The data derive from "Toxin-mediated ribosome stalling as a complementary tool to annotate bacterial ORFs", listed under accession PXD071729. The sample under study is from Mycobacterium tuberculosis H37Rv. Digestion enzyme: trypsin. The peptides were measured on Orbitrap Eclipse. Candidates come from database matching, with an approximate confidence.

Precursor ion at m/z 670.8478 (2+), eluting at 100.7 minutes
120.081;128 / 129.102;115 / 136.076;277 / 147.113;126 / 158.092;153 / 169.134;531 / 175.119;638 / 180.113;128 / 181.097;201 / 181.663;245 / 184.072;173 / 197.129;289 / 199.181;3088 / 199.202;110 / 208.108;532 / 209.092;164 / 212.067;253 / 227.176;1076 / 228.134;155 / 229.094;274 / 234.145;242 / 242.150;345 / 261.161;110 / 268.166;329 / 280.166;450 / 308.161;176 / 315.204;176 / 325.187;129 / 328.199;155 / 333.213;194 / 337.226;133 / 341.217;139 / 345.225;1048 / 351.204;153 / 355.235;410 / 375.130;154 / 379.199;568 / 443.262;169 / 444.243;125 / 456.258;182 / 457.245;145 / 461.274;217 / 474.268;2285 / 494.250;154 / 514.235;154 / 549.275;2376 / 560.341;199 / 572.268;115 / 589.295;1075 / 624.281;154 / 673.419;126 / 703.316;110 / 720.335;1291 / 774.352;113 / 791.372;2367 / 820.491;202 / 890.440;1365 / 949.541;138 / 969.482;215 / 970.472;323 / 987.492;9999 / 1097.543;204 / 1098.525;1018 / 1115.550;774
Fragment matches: 147.113 (y1+ +K) | 234.145 (y2+ +S) | 333.213 (y3+ +V) | 461.274 (y4+ +Q) | 560.341 (y5+ +V) | 673.419 (y6+ +L) | 820.491 (y7+ +F) | 949.541 (y8+ +E) | 229.094 (b2+ +NN) | 129.102 (y1-H2O+) | 315.204 (y3-H2O+) | 443.262 (y4-H2O+) | 444.243 (y4-NH3+) | 212.067 (b2-NH3+) | 375.130 (b3-NH3+) | 120.081 (imm. F) | 136.076 (imm. Y)
Peptide call: NNYEFLVQVSK
Estimated confidence: 90%
Other contenders: -
Mods: none | Chemical formula: C61H93N15O19 | Calculated monoisotopic mass: 1339.6772 Da | Mass error: +2.9 ppm | Share of listed intensity explained: 8% | Bonds covered: 9 of 10 | Species: Mycobacterium tuberculosis | Measured neutral mass: 1339.681 Da
Another precursor seems to contribute: LIQPVAMDEGLR [z=2] - 175.119 (y1+) | 227.176 (b2+) | 345.225 (y3+) | 355.235 (b3+) | 474.268 (y4+) | 589.295 (y5+) | 720.335 (y6+) | 791.372 (y7+) | 890.440 (y8+) | 987.492 (y9+) | 1115.550 (y10+)